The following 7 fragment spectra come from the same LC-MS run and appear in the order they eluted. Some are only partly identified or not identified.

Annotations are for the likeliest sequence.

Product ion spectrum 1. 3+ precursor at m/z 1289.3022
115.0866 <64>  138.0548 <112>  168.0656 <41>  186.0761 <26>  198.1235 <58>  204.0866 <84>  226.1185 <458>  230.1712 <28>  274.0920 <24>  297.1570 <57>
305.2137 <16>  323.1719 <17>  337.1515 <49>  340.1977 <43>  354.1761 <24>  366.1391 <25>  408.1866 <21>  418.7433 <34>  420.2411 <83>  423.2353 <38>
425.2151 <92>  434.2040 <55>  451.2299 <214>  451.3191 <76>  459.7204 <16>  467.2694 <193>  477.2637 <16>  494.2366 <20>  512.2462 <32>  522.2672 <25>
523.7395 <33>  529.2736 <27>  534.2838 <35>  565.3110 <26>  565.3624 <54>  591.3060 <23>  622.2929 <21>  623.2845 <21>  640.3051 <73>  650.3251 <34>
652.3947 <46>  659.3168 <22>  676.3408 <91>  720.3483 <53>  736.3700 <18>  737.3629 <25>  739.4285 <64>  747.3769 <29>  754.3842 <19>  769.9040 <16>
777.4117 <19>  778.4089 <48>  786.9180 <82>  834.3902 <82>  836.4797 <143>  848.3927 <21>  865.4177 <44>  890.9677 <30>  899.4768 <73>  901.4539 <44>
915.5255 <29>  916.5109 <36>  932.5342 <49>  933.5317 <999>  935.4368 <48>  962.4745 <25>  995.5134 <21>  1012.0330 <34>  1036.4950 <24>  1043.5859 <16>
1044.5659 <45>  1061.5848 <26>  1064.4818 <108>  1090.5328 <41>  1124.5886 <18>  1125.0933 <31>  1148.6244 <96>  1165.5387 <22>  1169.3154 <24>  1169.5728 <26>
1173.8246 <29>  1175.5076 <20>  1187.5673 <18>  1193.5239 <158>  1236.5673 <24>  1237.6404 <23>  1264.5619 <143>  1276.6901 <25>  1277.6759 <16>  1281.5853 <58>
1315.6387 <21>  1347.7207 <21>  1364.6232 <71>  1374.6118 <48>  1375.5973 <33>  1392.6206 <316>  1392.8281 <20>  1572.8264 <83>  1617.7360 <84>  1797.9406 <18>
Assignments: {"451.3191": "y1 +K(tmtpro)", "565.3624": "y2 +N", "652.3947": "y3 +S", "739.4285": "y4 +S", "836.4797": "y5 +P", "418.7433": "y5²⁺", "933.5317": "y6 +P", "467.2694": "y6²⁺", "1061.5848": "y7 +Q", "1148.6244": "y8 +S", "1276.6901": "y9 +Q", "1347.7207": "y10 +A", "1572.8264": "y12 +PQ", "786.9180": "y12²⁺", "1797.9406": "y14 +PQ", "899.4768": "y14²⁺", "1012.0330": "y16²⁺ +PQ", "1124.5886": "y18²⁺ +PQ", "420.2411": "b1 +(tmtpro)-D", "477.2637": "b2 +G", "534.2838": "b3 +G", "591.3060": "b4 +G", "720.3483": "b5 +E", "834.3902": "b6 +N", "935.4368": "b7 +T", "1064.4818": "b8 +E", "1193.5239": "b9 +E", "1264.5619": "b10 +A", "1392.6206": "b11 +Q", "1617.7360": "b13 +PQ", "915.5255": "y6-H2O", "916.5109": "y6-NH3", "1043.5859": "y7-H2O", "1044.5659": "y7-NH3", "778.4089": "y12-NH3²⁺", "890.9677": "y14-NH3²⁺", "1175.5076": "b9-H2O", "1374.6118": "b11-H2O", "1375.5973": "b11-NH3", "1236.5673": "a10", "1364.6232": "a11", "198.1235": "QP-CO internal", "226.1185": "QP internal", "297.1570": "AQP internal", "323.1719": "PQP internal", "354.1761": "QPQ internal", "425.2151": "AQPQ internal", "451.2299": "QPQP internal", "512.2462": "PQAQS internal", "522.2672": "PQPQA internal", "640.3051": "PQAQSQ internal", "650.3251": "PQPQAQ internal", "676.3408": "PQPQPQ internal", "305.2137": "intact tag", "1125.0933": "y18²⁺ 13C"}
Sequence: (tmtpro)-DGGGENTEEAQPQPQPQPQPQAQSQPPSSNK(tmtpro) as its M+1 isotope (prob. 0.98)
Mods: a TMTpro tag on the N-terminus and a TMTpro tag on K31
Intensity explained: 77%
Bonds covered: 25 of 30

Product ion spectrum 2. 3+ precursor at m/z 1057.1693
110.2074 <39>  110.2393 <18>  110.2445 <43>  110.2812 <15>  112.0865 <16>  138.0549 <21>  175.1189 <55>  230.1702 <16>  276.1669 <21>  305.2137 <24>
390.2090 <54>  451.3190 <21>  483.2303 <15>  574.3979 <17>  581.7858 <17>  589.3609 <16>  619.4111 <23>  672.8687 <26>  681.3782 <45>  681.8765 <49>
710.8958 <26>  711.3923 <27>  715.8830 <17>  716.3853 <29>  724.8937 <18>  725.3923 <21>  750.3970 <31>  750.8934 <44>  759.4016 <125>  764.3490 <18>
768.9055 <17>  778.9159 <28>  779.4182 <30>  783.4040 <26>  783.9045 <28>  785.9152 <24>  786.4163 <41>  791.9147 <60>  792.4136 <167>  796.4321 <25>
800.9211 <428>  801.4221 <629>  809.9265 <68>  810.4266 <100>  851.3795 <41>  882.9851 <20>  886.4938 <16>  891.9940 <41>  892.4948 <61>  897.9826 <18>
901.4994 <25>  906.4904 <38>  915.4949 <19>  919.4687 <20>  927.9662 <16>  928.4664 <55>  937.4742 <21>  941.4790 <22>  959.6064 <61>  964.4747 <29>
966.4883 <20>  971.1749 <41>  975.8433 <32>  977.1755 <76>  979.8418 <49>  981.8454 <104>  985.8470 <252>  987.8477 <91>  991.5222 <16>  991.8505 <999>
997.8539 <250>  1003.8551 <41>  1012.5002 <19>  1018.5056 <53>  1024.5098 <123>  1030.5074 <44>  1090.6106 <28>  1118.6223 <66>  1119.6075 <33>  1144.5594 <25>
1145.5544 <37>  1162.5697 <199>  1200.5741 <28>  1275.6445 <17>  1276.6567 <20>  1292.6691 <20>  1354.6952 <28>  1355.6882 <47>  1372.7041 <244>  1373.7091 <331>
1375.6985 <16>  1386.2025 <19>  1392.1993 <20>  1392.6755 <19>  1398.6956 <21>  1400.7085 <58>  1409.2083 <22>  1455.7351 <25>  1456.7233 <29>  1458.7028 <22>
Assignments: {"175.1189": "y1 +R", "276.1669": "y2 +T", "390.2090": "y3 +N", "764.3490": "y7", "851.3795": "y8 +S", "964.4747": "y9 +I", "1162.5697": "y11 +PT", "581.7858": "y11²⁺", "1275.6445": "y12 +L", "1372.7041": "y13 +P", "574.3979": "b2 +(tmtpro)-LR", "1118.6223": "b7", "681.3782": "b9²⁺ +SR", "724.8937": "b10²⁺ +S", "1144.5594": "y11-H2O", "1145.5544": "y11-NH3", "1354.6952": "y13-H2O", "1355.6882": "y13-NH3", "1455.7351": "y14-H3PO4", "672.8687": "b9-NH3²⁺", "715.8830": "b10-H2O²⁺", "716.3853": "b10-NH3²⁺", "759.4016": "b11-H3PO4²⁺", "1276.6567": "b21-H3PO4²⁺", "1090.6106": "a7", "112.0865": "immonium R-NH3", "305.2137": "intact tag", "681.8765": "b9²⁺ 13C", "725.3923": "b10²⁺ 13C", "1373.7091": "y13 13C"}
Sequence: (tmtpro)-LREQGTESRSS(ph)T(ph)PLPTISSSAENTR as its M+1 isotope (prob. 0.80); alternatively (tmtpro)-LREQGTESRS(ph)ST(ph)PLPTISSSAENTR as its M+1 isotope (prob. 0.15)
The site of the modification is ambiguous.

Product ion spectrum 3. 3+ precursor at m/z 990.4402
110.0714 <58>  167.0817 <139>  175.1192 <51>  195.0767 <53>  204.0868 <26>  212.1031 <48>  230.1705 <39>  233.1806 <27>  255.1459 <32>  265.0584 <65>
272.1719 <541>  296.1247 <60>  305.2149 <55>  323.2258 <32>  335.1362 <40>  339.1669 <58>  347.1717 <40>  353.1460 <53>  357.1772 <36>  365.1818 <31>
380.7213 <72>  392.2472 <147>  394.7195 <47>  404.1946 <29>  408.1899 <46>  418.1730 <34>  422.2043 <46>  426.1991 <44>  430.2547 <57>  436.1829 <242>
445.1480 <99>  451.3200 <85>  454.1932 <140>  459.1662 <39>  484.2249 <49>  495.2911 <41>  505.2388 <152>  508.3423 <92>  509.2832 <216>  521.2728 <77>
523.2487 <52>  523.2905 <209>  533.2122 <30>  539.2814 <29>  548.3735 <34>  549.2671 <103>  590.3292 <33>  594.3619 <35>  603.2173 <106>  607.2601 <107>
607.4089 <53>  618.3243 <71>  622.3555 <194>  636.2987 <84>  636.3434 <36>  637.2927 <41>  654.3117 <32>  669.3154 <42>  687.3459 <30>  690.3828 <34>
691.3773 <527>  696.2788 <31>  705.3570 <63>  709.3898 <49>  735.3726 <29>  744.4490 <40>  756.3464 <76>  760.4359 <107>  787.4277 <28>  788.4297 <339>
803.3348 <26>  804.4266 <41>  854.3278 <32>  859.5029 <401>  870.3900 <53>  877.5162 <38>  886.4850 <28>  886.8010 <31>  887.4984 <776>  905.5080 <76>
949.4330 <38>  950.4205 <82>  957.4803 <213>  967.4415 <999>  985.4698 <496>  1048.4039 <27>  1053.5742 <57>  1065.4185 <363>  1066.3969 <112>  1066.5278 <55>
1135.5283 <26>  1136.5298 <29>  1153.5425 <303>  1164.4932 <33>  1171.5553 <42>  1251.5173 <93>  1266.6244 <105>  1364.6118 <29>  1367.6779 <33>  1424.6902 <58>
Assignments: {"175.1192": "y1 +R", "272.1719": "y2 +P", "607.2601": "y5 +PAS(ph)", "854.3278": "y7 +SC(cam)", "1065.4185": "y9 +PN", "533.2122": "y9²⁺", "1164.4932": "y10 +V", "1251.5173": "y11 +S", "1364.6118": "y12 +I", "392.2472": "b1 +(tmtpro)-S", "523.2905": "b2 +M", "622.3555": "b3 +V", "985.4698": "b6 +S(ph)PV", "255.1459": "y2-NH3", "509.2832": "y5-H3PO4", "669.3154": "y6-H3PO4", "756.3464": "y7-H3PO4", "870.3900": "y8-H3PO4", "967.4415": "y9-H3PO4", "1048.4039": "y9-NH3", "484.2249": "y9-H3PO4²⁺", "1153.5425": "y11-H3PO4", "1266.6244": "y12-H3PO4", "1367.6779": "y13-H3PO4", "1424.6902": "y14-H3PO4", "691.3773": "b4-H3PO4", "788.4297": "b5-H3PO4", "887.4984": "b6-H3PO4", "495.2911": "a2", "594.3619": "a3", "957.4803": "a6", "212.1031": "PN internal", "265.0584": "S(ph)P internal", "357.1772": "PTGT internal", "459.1662": "PNSC(cam) internal", "305.2149": "intact tag"}
Sequence: (tmtpro)-SMVS(ph)PVPS(ph)PTGTISVPNSC(cam)PAS(ph)PR (prob. 0.98)
Mods: a TMTpro tag on the N-terminus, phosphorylation on S4, phosphorylation on S8, carbamidomethylation on C19 and phosphorylation on S22
Intensity explained: 61%
Bonds covered: 12 of 23

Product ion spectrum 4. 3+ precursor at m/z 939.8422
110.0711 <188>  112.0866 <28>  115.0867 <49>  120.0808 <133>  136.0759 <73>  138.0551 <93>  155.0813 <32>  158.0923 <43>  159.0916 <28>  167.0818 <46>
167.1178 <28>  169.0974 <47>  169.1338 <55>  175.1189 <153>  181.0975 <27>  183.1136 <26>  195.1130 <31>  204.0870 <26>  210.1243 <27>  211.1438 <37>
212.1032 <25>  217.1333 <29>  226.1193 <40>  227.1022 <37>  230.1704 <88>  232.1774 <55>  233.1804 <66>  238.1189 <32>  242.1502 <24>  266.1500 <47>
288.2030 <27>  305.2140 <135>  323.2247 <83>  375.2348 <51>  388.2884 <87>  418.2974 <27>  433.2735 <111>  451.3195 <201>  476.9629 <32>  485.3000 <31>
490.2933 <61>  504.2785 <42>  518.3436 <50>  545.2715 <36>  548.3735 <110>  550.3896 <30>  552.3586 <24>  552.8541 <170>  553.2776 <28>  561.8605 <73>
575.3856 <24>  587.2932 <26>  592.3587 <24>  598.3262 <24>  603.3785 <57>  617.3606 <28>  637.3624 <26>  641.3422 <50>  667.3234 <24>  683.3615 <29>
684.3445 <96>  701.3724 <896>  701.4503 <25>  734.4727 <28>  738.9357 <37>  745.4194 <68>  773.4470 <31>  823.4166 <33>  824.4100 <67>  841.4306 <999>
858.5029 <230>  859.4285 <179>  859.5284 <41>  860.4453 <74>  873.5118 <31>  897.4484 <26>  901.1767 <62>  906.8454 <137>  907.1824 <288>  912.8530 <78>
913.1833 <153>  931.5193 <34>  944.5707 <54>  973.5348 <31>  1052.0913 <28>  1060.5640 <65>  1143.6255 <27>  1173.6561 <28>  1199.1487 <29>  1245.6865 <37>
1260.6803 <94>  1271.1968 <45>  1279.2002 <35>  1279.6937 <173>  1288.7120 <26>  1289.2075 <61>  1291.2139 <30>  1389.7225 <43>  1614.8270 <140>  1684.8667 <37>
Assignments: {"175.1189": "y1 +R", "288.2030": "y2 +L", "375.2348": "y3 +S", "504.2785": "y4 +E", "617.3606": "y5 +I", "745.4194": "y7 +GA", "858.5029": "y8 +L", "973.5348": "y9 +D", "1060.5640": "y10 +S", "1173.6561": "y11 +L", "1260.6803": "y12 +S", "1389.7225": "y13 +E", "1614.8270": "y15 +PQ", "433.2735": "b1 +(tmtpro)-Q", "490.2933": "b2 +G", "603.3785": "b3 +L", "518.3436": "b4²⁺ +K(tmtpro)", "158.0923": "y1-NH3", "1143.6255": "y19-H3PO4²⁺", "552.8541": "b5-H3PO4²⁺", "773.4470": "b9-H3PO4²⁺", "873.5118": "b11-H3PO4²⁺", "575.3856": "a3", "906.8454": "parent-H3PO4³⁺", "242.1502": "LGA internal", "112.0866": "immonium R-NH3", "305.2140": "intact tag", "907.1824": "parent-H3PO4³⁺ 13C"}
Sequence: (tmtpro)-QGLK(tmtpro)S(ph)PQESLSDLGAIESLR as its M+1 isotope (prob. 0.99)
Mods: a TMTpro tag on the N-terminus, a TMTpro tag on K4 and phosphorylation on S5
Intensity explained: 28%
Bonds covered: 17 of 19

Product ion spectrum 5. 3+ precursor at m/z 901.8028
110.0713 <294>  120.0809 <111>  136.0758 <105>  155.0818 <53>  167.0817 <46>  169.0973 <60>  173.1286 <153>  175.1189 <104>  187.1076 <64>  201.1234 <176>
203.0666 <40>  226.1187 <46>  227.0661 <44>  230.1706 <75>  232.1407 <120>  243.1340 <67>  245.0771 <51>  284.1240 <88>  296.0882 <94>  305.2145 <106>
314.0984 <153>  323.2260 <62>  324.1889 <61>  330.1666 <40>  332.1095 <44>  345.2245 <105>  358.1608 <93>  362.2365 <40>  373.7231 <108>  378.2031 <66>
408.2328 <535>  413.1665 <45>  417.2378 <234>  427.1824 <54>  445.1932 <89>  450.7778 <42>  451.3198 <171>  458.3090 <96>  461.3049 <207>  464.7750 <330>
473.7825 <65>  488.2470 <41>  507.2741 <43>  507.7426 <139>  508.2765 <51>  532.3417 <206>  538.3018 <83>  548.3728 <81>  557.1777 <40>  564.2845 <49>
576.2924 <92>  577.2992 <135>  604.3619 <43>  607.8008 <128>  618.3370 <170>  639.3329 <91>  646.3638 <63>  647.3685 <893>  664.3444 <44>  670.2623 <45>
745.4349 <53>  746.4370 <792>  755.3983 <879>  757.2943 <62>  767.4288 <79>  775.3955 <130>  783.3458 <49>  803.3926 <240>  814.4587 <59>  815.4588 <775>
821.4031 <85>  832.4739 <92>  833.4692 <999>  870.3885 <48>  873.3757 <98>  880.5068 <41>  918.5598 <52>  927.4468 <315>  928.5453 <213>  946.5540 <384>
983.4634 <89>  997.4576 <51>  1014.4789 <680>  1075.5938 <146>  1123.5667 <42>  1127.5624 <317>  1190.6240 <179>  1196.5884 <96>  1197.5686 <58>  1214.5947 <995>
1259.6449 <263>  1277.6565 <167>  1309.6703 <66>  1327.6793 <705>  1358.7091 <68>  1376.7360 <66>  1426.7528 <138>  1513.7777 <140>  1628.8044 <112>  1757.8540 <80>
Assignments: {"175.1189": "y1 +R", "232.1407": "y2 +G", "345.2245": "y3 +I", "458.3090": "y4 +I", "618.3370": "y5 +C(cam)", "755.3983": "y6 +H", "378.2031": "y6²⁺", "927.4468": "y8 +GD", "1014.4789": "y9 +S", "507.7426": "y9²⁺", "1127.5624": "y10 +L", "564.2845": "y10²⁺", "1214.5947": "y11 +S", "607.8008": "y11²⁺", "1327.6793": "y12 +I", "664.3444": "y12²⁺", "1426.7528": "y13 +V", "1513.7777": "y14 +S", "1628.8044": "y15 +D", "1757.8540": "y16 +E", "362.2365": "b1 +(tmtpro)-G", "461.3049": "b2 +V", "532.3417": "b3 +A", "647.3685": "b4 +D", "746.4370": "b5 +V", "833.4692": "b6 +S", "946.5540": "b7 +I", "1075.5938": "b8 +E", "1190.6240": "b9 +D", "1277.6565": "b10 +S", "997.4576": "y9-NH3", "1196.5884": "y11-H2O", "1197.5686": "y11-NH3", "1309.6703": "y12-H2O", "815.4588": "b6-H2O", "928.5453": "b7-H2O", "1259.6449": "b10-H2O", "1358.7091": "b11-H2O", "918.5598": "a7", "169.0973": "VS-H2O internal", "173.1286": "SI-CO internal", "187.1076": "VS internal", "201.1234": "SI internal", "203.0666": "DS internal", "227.0661": "ED-H2O internal", "243.1340": "IE internal", "245.0771": "ED internal", "314.0984": "EDS-H2O internal", "330.1666": "SIE internal", "332.1095": "EDS internal", "358.1608": "IED internal", "445.1932": "SIED internal", "110.0713": "immonium H", "305.2145": "intact tag"}
Sequence: (tmtpro)-GVADVSIEDSVISLSGDHC(cam)IIGR (prob. 0.99)
Mods: a TMTpro tag on the N-terminus and carbamidomethylation on C19
Intensity explained: 74%
Bonds covered: 21 of 22
Specificity: one end was not made by the enzyme

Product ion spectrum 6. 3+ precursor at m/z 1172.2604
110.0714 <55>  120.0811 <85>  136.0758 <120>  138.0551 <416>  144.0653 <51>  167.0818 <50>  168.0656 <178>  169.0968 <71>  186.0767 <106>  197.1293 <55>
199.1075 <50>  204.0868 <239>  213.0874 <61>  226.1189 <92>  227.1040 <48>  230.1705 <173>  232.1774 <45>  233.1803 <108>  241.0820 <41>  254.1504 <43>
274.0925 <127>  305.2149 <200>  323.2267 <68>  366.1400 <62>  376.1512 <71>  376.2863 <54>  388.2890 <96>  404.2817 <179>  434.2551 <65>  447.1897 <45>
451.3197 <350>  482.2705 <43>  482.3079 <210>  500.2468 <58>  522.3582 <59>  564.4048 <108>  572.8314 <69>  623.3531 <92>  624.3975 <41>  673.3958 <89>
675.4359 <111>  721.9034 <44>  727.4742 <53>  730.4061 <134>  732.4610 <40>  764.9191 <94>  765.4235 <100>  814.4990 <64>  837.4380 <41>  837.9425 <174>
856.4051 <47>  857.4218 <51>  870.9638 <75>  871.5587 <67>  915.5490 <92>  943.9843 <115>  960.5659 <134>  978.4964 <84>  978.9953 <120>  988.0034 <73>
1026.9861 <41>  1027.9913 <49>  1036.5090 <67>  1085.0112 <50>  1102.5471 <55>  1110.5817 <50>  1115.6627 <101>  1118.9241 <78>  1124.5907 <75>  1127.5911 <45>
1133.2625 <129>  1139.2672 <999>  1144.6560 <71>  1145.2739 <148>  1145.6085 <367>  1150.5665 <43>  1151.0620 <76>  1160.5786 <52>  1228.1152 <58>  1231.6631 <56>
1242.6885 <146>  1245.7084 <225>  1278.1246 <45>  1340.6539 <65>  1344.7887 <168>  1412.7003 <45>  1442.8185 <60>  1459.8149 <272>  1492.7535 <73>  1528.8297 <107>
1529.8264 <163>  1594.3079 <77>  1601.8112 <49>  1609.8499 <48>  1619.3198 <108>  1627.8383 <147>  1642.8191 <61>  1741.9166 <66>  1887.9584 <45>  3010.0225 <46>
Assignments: {"451.3197": "y1 +K(tmtpro)", "564.4048": "y2 +L", "727.4742": "y3 +Y", "814.4990": "y4 +S", "915.5490": "y5 +T", "1115.6627": "y7 +SI", "837.9425": "y11²⁺", "943.9843": "y13²⁺ +PD", "1085.0112": "y15²⁺ +DS(ph)", "404.2817": "b1 +(tmtpro)-V", "732.4610": "b5", "960.5659": "b7 +LD", "1344.7887": "b10 +RLD", "1459.8149": "b11 +D", "730.4061": "b11²⁺", "978.4964": "y14-H3PO4²⁺", "1228.1152": "y18-H3PO4²⁺", "721.9034": "b11-NH3²⁺", "1528.8297": "b12-H3PO4", "764.9191": "b12-H3PO4²⁺", "870.9638": "b14-H3PO4²⁺", "1150.5665": "b18-H3PO4²⁺", "376.2863": "a1", "500.2468": "DRLD internal", "136.0758": "immonium Y", "305.2149": "intact tag", "765.4235": "b12-H3PO4²⁺ 13C", "978.9953": "y14-H3PO4²⁺ 13C", "1151.0620": "b18-H3PO4²⁺ 13C", "1529.8264": "b12-H3PO4 13C"}
Sequence: (tmtpro)-VTGGLLDRLDDS(ph)PDQC(cam)RDSITSYLK(tmtpro) as its M+2 isotope (prob. 0.98)
Mods: a TMTpro tag on the N-terminus, phosphorylation on S12, carbamidomethylation on C16 and a TMTpro tag on K25
Intensity explained: 33%
Bonds covered: 13 of 24

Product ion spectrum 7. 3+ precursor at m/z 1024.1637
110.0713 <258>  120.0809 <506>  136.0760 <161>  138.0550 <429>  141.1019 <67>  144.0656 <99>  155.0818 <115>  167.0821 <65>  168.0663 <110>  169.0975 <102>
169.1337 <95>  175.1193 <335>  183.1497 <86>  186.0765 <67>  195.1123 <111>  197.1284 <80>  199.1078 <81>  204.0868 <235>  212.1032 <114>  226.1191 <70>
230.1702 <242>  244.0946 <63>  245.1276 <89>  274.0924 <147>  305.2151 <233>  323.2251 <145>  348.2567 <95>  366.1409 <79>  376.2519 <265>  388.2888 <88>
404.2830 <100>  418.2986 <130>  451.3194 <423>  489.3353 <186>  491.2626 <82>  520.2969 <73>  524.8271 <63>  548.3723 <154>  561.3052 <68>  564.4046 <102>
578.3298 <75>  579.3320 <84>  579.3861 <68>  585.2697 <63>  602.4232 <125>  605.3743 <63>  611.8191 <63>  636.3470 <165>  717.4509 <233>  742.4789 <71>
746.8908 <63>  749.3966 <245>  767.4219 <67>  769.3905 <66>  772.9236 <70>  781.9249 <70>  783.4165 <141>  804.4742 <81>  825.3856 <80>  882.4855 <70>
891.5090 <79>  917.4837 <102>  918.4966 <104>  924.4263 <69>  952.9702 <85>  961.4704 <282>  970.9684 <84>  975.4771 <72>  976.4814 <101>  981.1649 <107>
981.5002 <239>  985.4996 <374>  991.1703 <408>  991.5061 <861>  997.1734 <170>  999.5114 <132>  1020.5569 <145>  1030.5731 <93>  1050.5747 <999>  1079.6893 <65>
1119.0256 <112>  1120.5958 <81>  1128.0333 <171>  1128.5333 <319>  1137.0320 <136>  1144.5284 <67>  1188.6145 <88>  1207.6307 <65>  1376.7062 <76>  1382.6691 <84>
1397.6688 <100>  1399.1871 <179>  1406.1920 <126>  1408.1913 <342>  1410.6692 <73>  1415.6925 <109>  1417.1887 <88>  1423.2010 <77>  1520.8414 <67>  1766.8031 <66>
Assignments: {"175.1193": "y1 +R", "579.3320": "y5", "636.3470": "y6 +G", "783.4165": "y7 +F", "1050.5747": "y10 +PGL", "376.2519": "b1 +(tmtpro)-A", "489.3353": "b2 +L", "602.4232": "b3 +L", "717.4509": "b4 +D", "804.4742": "b5 +S", "891.5090": "b6 +S", "1020.5569": "b7 +E", "491.2626": "y4-NH3", "781.9249": "y15-H3PO4²⁺", "976.4814": "y18-H3PO4²⁺", "1128.0333": "y21-H3PO4²⁺", "961.4704": "b15-H3PO4²⁺", "1399.1871": "b24-H3PO4²⁺", "348.2567": "a1", "991.1703": "parent-H3PO4³⁺", "120.0809": "immonium F", "305.2151": "intact tag", "991.5061": "parent-H3PO4³⁺ 13C", "1128.5333": "y21-H3PO4²⁺ 13C"}
Sequence: (tmtpro)-ALLDSSENC(cam)DRLSSS(ph)PGLFGAFSVR as its M+1 isotope (prob. 0.80); alternatively (tmtpro)-ALLDSSENC(cam)DRLSS(ph)SPGLFGAFSVR as its M+1 isotope (prob. 0.10); alternatively (tmtpro)-ALLDSSENC(cam)DRLS(ph)SSPGLFGAFSVR as its M+1 isotope (prob. 0.10)
The site of the modification is ambiguous.

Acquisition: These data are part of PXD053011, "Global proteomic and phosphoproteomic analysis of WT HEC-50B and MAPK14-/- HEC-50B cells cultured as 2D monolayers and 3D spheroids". The material is from Homo sapiens. Experimental condition: strain: HEC-50B; material: cells; time: 12 days culture; extract: phosphopeptides (Fe-NTA enrichment); mixed conditions: wild type and MAPK14 knockout, 2D monolayer and 3D spheroid; fraction: 1. Cleaved with trypsin. Acquisition details: instrument Orbitrap Exploris 480, fragmentation HCD.